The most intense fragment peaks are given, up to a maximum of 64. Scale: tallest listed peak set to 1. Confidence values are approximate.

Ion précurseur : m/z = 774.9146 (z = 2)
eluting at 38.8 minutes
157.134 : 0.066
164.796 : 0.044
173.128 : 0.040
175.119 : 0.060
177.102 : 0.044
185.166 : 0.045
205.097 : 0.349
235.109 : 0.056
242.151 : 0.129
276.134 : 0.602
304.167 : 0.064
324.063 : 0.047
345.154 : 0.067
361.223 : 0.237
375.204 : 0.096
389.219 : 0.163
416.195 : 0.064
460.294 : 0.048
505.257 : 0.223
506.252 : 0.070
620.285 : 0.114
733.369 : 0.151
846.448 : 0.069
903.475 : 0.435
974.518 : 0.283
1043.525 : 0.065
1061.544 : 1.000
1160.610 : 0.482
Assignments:
* 175.119 = y1
* 505.257 = y4
* 620.285 = y5
* 733.369 = y6
* 846.448 = y7
* 903.475 = y8
* 974.518 = y9
* 1061.544 = y10
* 1160.610 = y11
* 205.097 = b2
* 276.134 = b3
* 389.219 = b4
* 1043.525 = y10-H2O
* 177.102 = a2
* 361.223 = a4
* 242.151 = int(GAI)
Proposed peptide: FGAIVSAGLLDIC(cam)GR (confidence 99%)
PTMs: carbamidomethylation on C13 | Precursor error: +1.1 ppm | Intensity explained: 86% | Cleavages seen: 11 of 14 | Observed mass: 1547.815 Da | Order not fixed by the main ion series: F1-G2, I12-G14

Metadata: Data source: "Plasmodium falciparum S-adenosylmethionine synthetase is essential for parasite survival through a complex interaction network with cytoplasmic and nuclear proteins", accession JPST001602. Conditions of this sample: organism: Plasmodium falciparum; strain: NF54; extract: streptavidin pull-down of biotinylated proteins; method: nanoLC-MS/MS Orbitrap Exploris 480 DDA positive mode. The protease used was trypsin. Method used for fragmentation: HCD.